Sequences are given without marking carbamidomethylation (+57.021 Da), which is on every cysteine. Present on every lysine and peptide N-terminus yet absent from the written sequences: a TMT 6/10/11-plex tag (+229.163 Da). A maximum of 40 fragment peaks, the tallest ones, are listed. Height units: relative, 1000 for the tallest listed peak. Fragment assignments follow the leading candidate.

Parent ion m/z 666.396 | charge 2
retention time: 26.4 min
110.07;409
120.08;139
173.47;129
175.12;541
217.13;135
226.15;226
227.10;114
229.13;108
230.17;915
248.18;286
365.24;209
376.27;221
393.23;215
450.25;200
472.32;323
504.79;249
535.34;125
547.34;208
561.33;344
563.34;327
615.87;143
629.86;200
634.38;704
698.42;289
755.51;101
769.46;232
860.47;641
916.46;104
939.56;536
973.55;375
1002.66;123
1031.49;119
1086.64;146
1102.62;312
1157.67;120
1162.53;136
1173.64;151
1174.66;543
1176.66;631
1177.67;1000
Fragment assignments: 175.12 -> y1, 227.10 -> int(PE), 229.13 -> y2-NH3, 230.17 -> intact tag, 365.24 -> a1, 393.23 -> b1, 450.25 -> b2, 472.32 -> y4, 535.34 -> a3, 563.34 -> b3, 634.38 -> b4, 698.42 -> y6, 769.46 -> y7, 860.47 -> b6, 939.56 -> y9, 973.55 -> b7, 1086.64 -> b8, 1157.67 -> b9
Proposed peptide: YGLAPELLAR, almost certain
Modified residues: only the fixed ones
Molecular formula: C59[13C]4H103N14[15N]O16
Matched intensity: 51%
From protein: ethanolamine kinase (CTHT_0009900, G0S0G1)
Position in protein: 124-133

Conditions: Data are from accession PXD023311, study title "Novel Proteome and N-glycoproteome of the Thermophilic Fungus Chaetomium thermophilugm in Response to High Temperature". Biological source: Thermochaetoides thermophila. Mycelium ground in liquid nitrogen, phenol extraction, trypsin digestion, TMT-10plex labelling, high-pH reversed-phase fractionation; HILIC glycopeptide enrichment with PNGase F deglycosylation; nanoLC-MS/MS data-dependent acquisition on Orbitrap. Recorded for this sample: strain: CGMCC 3.17990; material: mycelium; medium: CCM medium; time: 3 days growth; temperature: 30, 50 and 55 °C mixed in one TMT set; fraction: 15. The peptides come from proteins digested with trypsin. Setup: Q Exactive Plus, HCD.